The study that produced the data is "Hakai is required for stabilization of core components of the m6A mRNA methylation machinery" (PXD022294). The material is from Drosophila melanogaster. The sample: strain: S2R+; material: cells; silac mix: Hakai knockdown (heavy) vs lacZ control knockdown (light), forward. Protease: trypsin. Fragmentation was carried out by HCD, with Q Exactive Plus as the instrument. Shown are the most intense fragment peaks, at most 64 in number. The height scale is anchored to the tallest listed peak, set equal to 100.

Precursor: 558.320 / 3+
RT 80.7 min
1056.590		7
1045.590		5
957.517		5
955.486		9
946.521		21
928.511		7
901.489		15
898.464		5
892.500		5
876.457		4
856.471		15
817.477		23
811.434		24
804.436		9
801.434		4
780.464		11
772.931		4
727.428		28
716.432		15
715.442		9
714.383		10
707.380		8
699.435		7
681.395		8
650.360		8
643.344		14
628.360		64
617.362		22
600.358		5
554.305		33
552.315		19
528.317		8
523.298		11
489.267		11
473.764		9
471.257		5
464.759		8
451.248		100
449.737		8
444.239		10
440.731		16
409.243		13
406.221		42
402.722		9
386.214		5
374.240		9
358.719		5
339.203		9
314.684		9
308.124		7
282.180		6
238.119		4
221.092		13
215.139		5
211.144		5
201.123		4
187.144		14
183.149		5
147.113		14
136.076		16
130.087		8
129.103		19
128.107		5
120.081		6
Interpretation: RGVMLAVETVKDNLK
Conf.: near certain
Modified residues: none; Elemental formula: C72H129N21O22S; Calculated mass: 1671.9342 Da; Protein match: Heat shock protein 60A (Hsp60A, O02649); Residues: 138-152; Neutral mass: 1671.938 Da; Stretches of unproven order: R1-M4, L5-A6
Fragment assignments:
1056.590		7 b10+
1045.590		5 y9+
957.517		5 b9+
955.486		9 none
946.521		21 y8+
928.511		7 y8-H2O+
901.489		15 none
898.464		5 none
892.500		5 none
876.457		4 none
856.471		15 b8+
817.477		23 y7+
811.434		24 none
804.436		9 none
801.434		4 none
780.464		11 none
772.931		4 none
727.428		28 b7+
716.432		15 y6+
715.442		9 none
714.383		10 none
707.380		8 b13++
699.435		7 a7+
681.395		8 none
650.360		8 b12++
643.344		14 none
628.360		64 b6+
617.362		22 y5+
600.358		5 none
554.305		33 none
552.315		19 prec-H2O+++
528.317		8 none
523.298		11 y9++
489.267		11 y4+
473.764		9 y8++
471.257		5 y4-H2O+
464.759		8 y8-H2O++
451.248		100 none
449.737		8 none
444.239		10 b4+
440.731		16 none
409.243		13 y7++
406.221		42 none
402.722		9 none
386.214		5 none
374.240		9 y3+
358.719		5 y6++
339.203		9 none
314.684		9 b6++
308.124		7 none
282.180		6 none
238.119		4 none
221.092		13 none
215.139		5 none
211.144		5 none
201.123		4 int TV
187.144		14 none
183.149		5 none
147.113		14 y1+
136.076		16 none
130.087		8 y1-NH3+
129.103		19 y1-H2O+
128.107		5 none
120.081		6 none
Probable second peptide in the scan: KDPIAGVVPLQPAPNR (3+, m/z 557.99): y3+ 386.214, y5+ 554.305, b7+ 681.395, b8+ 780.464, y8+ 892.500